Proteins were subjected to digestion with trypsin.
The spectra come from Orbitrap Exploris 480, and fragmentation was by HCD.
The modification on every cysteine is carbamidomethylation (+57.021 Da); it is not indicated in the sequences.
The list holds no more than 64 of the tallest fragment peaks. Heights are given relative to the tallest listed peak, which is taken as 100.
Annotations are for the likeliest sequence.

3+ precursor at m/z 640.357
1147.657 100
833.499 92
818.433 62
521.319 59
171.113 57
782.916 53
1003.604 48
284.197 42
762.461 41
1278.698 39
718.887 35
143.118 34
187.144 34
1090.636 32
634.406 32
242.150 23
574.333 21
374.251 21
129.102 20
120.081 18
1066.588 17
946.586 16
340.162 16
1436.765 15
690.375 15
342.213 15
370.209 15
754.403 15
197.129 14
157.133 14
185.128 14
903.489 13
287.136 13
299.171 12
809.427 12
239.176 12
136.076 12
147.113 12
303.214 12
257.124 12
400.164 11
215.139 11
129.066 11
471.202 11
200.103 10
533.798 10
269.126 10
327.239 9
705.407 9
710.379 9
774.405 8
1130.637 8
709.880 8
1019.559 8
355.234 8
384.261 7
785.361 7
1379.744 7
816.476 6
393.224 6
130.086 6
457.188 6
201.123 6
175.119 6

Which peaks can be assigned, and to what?
147.113 is y1 +K | 303.214 is y2 +R | 374.251 is y3 +A | 521.319 is y4 +F | 634.406 is y5 +I | 762.461 is y6 +Q | 833.499 is y7 +A | 946.586 is y8 +I | 1003.604 is y9 +G | 1090.636 is y10 +S | 1147.657 is y11 +G | 574.333 is y11^2 | 1278.698 is y12 +M | 1379.744 is y13 +T | 690.375 is y13^2 | 1436.765 is y14 +G | 718.887 is y14^2 | 754.403 is y15^2 +A | 782.916 is y16^2 +G | 818.433 is y17^2 +A | 903.489 is y19^2 +GI | 171.113 is b2 +IG | 284.197 is b3 +I | 355.234 is b4 +A | 129.102 is y1-18 | 130.086 is y1-17 | 816.476 is y7-17 | 1130.637 is y11-17 | 709.880 is y14-18^2 | 710.379 is y14-17^2 | 774.405 is y16-17^2 | 809.427 is y17-18^2 | 143.118 is a2 | 327.239 is a4 | 129.066 is int AG | 157.133 is int IA-28 | 185.128 is int IA | 200.103 is int AQ | 242.150 is int QI | 257.124 is int AGAG | 287.136 is int GAGT | 299.171 is int GIAG | 370.209 is int GIAQ | 120.081 is immonium F

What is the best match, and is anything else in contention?
IGIAGAGTMGSGIAQIFARK 99%

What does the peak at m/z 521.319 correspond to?
m/z 521.319 represents y4, namely the last 4 residues (FARK), charge 1+.

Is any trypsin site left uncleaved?
Yes; the enzyme missed 1, after R19.

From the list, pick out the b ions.
b2, b3 and b4.